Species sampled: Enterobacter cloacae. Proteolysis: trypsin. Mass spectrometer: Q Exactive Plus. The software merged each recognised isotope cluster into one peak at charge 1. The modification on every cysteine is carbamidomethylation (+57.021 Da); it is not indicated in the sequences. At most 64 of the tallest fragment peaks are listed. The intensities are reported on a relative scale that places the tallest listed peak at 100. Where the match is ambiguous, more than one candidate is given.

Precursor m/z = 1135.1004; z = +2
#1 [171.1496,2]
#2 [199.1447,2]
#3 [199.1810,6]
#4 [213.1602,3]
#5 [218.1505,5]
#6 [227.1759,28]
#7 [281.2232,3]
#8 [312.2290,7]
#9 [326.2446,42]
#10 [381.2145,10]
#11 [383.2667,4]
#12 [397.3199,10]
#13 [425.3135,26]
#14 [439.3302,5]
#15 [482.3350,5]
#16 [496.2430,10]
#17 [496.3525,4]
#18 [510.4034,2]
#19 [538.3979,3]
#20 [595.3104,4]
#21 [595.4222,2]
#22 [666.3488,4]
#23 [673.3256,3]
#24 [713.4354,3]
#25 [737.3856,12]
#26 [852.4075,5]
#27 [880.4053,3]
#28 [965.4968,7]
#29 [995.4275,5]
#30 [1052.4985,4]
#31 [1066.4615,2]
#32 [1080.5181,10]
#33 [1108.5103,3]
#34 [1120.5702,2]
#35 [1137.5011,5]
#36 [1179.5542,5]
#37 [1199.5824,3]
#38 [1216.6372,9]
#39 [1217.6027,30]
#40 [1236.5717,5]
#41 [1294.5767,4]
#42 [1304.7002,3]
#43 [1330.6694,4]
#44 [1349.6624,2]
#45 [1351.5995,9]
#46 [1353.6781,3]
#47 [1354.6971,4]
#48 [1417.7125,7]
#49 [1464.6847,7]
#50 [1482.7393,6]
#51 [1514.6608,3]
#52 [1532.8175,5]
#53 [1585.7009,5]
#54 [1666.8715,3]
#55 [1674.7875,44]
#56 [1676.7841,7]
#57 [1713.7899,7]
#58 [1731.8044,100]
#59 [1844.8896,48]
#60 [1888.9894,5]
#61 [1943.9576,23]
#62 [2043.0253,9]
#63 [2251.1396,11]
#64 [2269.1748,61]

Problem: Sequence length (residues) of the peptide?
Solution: 21 residues long.

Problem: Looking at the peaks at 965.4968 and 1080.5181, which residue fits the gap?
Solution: They sit 115.0213 apart, and that matches aspartate (D) (residue mass 115.0269).

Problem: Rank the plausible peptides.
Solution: LLVVIGPCSIHDLDAAVDYAK
Reliability: 99%
Also possible: n/a

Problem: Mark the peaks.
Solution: 1731.8044 = y(16) | 1844.8896 = y(17) | 1674.7875 = y(15) | 326.2446 = b(3) | 227.1759 = b(2) | 425.3135 = b(4) | 1943.9576 = y(18) | 737.3856 = y(7) | 381.2145 = y(3) | 496.2430 = y(4) | 1080.5181 = y(10) | 397.3199 = a(4) | 2043.0253 = y(19) | 1417.7125 = y(13) | 965.4968 = y(9) | 312.2290 = int LVV | 1713.7899 = y(16)-H2O | 199.1810 = a(2) | 1888.9894 = b(18) | 218.1505 = y(2) | 852.4075 = y(8) | 1532.8175 = b(14) | 595.3104 = y(5) | 1330.6694 = y(12) | 666.3488 = y(6) | 538.3979 = b(5) | 213.1602 = int LV | 1304.7002 = b(12) | 1199.5824 = y(11)-H2O | 199.1447 = int VV | 171.1496 = int VV-CO | 595.4222 = b(6) | 510.4034 = a(5)

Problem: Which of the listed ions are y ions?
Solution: y2, y3, y4, y5, y6, y7, y8, y9, y10, y12, y13, y15, y16, y17, y18 and y19.

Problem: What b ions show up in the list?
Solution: b2, b3, b4, b5, b6, b12, b14 and b18.

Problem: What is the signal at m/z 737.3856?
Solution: m/z 737.3856 is y(7): the last 7 residues (AAVDYAK), charge 1+.